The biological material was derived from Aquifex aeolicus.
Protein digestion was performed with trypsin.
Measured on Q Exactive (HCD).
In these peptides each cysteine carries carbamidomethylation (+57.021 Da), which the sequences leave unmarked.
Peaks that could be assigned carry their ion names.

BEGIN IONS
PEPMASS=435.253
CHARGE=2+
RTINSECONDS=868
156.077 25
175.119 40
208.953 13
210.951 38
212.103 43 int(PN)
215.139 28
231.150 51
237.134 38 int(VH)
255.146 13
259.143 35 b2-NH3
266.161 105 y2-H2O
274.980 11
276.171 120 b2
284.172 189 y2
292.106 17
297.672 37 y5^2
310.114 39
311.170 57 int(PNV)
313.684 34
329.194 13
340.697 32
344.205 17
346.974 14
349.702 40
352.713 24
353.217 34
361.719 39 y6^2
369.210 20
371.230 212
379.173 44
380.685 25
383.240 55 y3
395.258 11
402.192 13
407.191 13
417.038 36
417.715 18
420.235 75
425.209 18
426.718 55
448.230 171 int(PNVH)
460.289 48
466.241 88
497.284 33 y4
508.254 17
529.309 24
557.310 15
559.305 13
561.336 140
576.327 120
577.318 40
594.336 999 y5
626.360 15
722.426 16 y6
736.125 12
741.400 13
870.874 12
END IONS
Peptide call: FKPNVHK
Est. probability: 99%
Other possibilities: nothing close
PTMs: none; Elemental formula: C41H64N12O9; Calculated monoisotopic mass: 868.4919 Da; Backbone bonds with an ion: 5 of 6; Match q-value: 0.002; Protein: Large ribosomal subunit protein bL28 (rpmB, O66492); Location: 28-34